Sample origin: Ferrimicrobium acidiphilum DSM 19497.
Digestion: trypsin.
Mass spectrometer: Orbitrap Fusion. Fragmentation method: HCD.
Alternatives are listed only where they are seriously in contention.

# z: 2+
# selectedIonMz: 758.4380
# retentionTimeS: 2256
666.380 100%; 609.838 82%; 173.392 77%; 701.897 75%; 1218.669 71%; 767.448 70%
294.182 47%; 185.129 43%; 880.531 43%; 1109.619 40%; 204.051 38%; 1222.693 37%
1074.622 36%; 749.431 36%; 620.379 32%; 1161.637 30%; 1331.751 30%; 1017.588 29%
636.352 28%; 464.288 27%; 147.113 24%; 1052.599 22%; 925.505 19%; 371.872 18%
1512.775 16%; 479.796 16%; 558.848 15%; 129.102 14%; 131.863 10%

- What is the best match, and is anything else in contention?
    IAIGSGHIFGVGLFK | 99%

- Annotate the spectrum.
  y1-H2O 129.102; y1 147.113; b2 185.129; y2 294.182; y4 464.288; y12++ 609.838; y6 620.379; b7 636.352; y13++ 666.380; y14++ 701.897; b8 749.431; y7 767.448; y8 880.531; y9 1017.588; b11 1052.599; y10 1074.622; b12 1109.619; y11 1161.637; y12 1218.669; b13 1222.693; y13 1331.751

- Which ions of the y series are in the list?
  y1, y2, y4, y6, y7, y8, y9, y10, y11, y12, y13 and y14.

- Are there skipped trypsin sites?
  No missed sites.